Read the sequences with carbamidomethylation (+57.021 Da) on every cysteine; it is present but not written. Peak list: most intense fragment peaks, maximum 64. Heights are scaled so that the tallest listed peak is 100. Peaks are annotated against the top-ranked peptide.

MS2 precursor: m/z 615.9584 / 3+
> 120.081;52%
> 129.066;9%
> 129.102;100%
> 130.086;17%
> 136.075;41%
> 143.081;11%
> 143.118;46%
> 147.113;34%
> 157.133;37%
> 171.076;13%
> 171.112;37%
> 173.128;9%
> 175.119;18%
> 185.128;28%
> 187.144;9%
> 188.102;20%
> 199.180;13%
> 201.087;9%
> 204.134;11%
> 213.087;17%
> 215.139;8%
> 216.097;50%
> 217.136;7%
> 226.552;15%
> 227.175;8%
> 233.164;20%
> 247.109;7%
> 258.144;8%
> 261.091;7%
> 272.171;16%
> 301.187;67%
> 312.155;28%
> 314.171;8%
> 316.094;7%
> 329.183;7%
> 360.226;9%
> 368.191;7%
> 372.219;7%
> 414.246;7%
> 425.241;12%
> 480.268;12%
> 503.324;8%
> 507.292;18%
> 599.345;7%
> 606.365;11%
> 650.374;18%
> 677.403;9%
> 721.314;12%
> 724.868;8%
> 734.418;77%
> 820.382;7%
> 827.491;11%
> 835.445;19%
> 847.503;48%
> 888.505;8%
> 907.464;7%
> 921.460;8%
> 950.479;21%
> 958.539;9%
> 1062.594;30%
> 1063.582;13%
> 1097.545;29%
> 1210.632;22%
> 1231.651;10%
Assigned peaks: 129.10 y1-H2O; 301.19 y3; 136.08 imm. Y; 157.13 a2; 147.11 y1; 185.13 b2; 130.09 y1-NH3; 204.13 y2; 314.17 b3; 372.22 y4
Best candidate: IAEMIKMYM[Oxidation]EM[Oxidation]AAPGK
Certainty: very weak
Close rivals: IAEMIKM[Oxidation]YM[Oxidation]EMAAPGK (very weak); IAEM[Oxidation]IKMYM[Oxidation]EMAAPGK (very weak); IAEMIKM[Oxidation]YMEM[Oxidation]AAPGK (very weak)
Observed mass: 1844.853 Da
Probable co-eluting peptide: AVSQLGAVFNVK (2+, m/z 616.85): 171.11 b2; 258.14 b3; 360.23 y3; 507.29 y4; 734.42 y7; 847.50 y8; 1062.59 y10

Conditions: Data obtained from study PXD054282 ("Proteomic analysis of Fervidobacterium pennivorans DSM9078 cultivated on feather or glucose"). This one is from Fervidobacterium pennivorans DSM 9078. The digesting enzyme was trypsin. Instrument = Orbitrap Exploris 480.